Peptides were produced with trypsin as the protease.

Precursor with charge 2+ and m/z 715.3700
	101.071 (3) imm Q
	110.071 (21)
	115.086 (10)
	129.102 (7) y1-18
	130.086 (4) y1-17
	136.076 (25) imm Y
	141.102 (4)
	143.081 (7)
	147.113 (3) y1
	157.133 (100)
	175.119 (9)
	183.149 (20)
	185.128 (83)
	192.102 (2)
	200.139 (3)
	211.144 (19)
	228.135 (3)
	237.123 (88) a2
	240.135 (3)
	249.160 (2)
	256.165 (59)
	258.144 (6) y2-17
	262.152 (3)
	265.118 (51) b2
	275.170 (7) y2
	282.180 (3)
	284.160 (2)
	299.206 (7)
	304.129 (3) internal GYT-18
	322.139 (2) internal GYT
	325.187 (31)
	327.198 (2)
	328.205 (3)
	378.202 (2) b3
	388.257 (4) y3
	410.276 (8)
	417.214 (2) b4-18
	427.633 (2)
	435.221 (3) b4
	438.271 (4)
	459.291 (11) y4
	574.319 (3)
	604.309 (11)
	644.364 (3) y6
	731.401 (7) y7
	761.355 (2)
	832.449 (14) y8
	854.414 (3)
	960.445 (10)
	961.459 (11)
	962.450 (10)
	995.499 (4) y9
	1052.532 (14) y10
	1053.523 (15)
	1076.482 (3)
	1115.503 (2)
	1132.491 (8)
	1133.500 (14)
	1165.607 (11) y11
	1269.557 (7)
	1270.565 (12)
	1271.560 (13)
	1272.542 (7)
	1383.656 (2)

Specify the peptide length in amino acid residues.
It contains 13 residues.

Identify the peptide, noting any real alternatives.
TYLGYTSANAIQK
ID confidence: almost certain, 99%
Other contenders: none in contention